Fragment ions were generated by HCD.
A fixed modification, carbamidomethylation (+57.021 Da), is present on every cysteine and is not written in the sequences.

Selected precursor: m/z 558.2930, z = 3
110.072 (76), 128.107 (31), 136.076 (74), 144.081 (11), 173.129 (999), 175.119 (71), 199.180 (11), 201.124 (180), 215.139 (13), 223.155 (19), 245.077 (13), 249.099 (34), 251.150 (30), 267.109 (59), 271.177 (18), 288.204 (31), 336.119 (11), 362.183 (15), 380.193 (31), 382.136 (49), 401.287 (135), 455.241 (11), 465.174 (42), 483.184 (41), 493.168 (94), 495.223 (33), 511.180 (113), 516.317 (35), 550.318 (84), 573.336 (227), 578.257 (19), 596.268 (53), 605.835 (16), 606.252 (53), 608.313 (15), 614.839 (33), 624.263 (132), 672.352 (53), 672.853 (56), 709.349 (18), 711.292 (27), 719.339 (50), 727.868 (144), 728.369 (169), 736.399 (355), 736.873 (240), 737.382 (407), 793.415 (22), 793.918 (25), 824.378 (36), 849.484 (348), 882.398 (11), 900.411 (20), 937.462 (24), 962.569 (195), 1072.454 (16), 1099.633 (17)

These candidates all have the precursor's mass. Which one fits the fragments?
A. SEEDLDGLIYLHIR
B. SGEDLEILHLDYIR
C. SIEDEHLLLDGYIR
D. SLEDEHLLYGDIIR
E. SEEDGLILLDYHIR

Pick D, SLEDEHLLYGDIIR. In terms of matched b and y ions, the counts are 5 for A, 3 for B, 15 for C, 18 for D and 3 for E.

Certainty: 0.99
Identified fragments: [(173.129, "a2"), (736.399, "y6"), (849.484, "y7"), (736.873, "y12++"), (573.336, "y5"), (962.569, "y8"), (201.124, "b2"), (728.369, "y12-H2O++ M+1"), (727.868, "y12-H2O++"), (401.287, "y3"), (511.180, "int EDEH"), (550.318, "y9++"), (110.072, "immonium H"), (136.076, "immonium Y"), (175.119, "y1"), (267.109, "int EH"), (672.853, "y11++ M+1"), (672.352, "y11++"), (382.136, "int DEH"), (824.378, "b7"), (516.317, "y4"), (249.099, "int EH-H2O"), (495.223, "int DEHL"), (614.839, "y10++"), (380.193, "int EHL"), (288.204, "y2"), (251.150, "int HL"), (711.292, "b6"), (793.918, "y13++ M+1"), (937.462, "b8"), (793.415, "y13++"), (223.155, "int HL-CO"), (271.177, "y2-NH3"), (1099.633, "y9"), (605.835, "y10-H2O++"), (362.183, "int EHL-H2O"), (245.077, "int ED"), (336.119, "int YGD")]